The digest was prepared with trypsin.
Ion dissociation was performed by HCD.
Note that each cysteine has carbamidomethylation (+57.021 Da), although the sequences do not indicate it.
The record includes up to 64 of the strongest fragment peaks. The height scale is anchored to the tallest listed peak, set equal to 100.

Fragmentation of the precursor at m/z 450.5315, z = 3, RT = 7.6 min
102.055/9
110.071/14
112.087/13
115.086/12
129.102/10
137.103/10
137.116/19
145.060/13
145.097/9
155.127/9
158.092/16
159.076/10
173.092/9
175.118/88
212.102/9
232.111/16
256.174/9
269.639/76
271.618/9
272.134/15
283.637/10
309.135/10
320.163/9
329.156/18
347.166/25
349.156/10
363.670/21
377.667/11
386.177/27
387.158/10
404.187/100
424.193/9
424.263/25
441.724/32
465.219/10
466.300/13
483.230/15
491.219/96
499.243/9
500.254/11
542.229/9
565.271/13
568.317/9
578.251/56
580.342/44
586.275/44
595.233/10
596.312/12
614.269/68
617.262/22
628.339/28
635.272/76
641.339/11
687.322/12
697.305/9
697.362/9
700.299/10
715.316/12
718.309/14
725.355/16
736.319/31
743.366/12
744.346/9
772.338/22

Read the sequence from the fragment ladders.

From precursor m/z 450.5315 and charge 3+, the neutral mass comes to 1348.573 Da.

With water plus a proton (19.018) as the starting point, the y ladder from the C-terminus reads:
y1 175.118: +156.100 = R
y3 347.166: +172.048 = a gap that may be D + G (this step gives no order)
y4 404.187: +57.021 = G
y5 491.219: +87.032 = S
y6 578.251: +87.032 = S
y7 635.272: +57.021 = G
y8 736.319: +101.047 = T
From the final y ion to the full peptide (MH+): 613.26 = a gap that this step does not resolve

b ladder, starting at 1.007 for a proton, read from the N-terminus:
b(n) 329.156: +328.149 = a gap that this step does not resolve
b(n) 386.177: +57.021 = G
b(n) 483.230: +97.053 = P
b(n) 614.269: +131.039 = M
b(n) 715.316: +101.047 = T
b(n) 772.338: +57.022 = G

Partial sequence: {328.149}GPMTGSSG{172.048}R.

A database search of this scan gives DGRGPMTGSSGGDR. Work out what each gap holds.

328.149 = DGR (calculated 328.150)
172.048 = GD (calculated 172.048)
Total: 1348.579 Da calculated, 1348.573 Da from the precursor.

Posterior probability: 0.99
Peak assignments: 112.087 = imm(R-NH3), 145.060 = a2, 158.092 = y1-NH3, 159.076 = int. TG, 175.118 = y1, 272.134 = y2-H2O, 309.135 = y7-H2O++, 329.156 = b3, 347.166 = y3, 349.156 = b7-H2O++, 377.667 = b8-H2O++, 386.177 = b4, 387.158 = y4-NH3, 404.187 = y4, 465.219 = b5-H2O, 483.230 = b5, 491.219 = y5, 578.251 = y6, 586.275 = a6, 614.269 = b6, 617.262 = y7-H2O, 635.272 = y7, 687.322 = a7, 697.305 = b7-H2O, 715.316 = b7, 718.309 = y8-H2O, 736.319 = y8, 744.346 = a8, 772.338 = b8